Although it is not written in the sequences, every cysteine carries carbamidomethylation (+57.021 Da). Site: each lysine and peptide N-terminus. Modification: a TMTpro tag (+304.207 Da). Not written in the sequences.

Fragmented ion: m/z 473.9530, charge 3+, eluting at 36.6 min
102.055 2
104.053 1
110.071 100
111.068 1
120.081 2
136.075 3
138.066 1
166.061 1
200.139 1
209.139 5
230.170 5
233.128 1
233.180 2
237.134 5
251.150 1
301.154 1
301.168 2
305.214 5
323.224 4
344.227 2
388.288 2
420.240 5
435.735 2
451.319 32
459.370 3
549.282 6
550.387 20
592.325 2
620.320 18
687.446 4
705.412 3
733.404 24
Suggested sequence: DEALHVK (0.99)
Modifications: only the fixed ones | Calculated monoisotopic mass: 1418.8379 Da | Share of listed intensity explained: 88% | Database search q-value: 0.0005 | From protein: Microtubule-associated protein 1A (MAP1A, P78559) | Position in protein: 1391-1397 | Protein's organism: Homo sapiens | Residues the ladder does not order: none
Annotated peaks: 451.319 is y1+, 550.387 is y2+, 687.446 is y3+, 344.227 is y3++, 420.240 is b1+, 549.282 is b2+, 620.320 is b3+, 733.404 is b4+, 435.735 is b5++, 592.325 is a3+, 705.412 is a4+, 209.139 is HV-CO internal, 237.134 is HV internal, 251.150 is LH internal, 102.055 is imm E, 110.071 is imm H, 305.214 is cleaved tag

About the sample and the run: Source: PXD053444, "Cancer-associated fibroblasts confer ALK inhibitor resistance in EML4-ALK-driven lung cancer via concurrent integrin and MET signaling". Organism of origin: Homo sapiens. Sample details: run type: fraction series; extract: whole proteome (no phospho-enrichment); tmt channels: vehicle (DMSO) or ALK inhibitor (AL1), monoculture or coculture with fibroblasts, 4 replicates each; fraction: 11. The protease used was trypsin. Acquired on Q Exactive with HCD.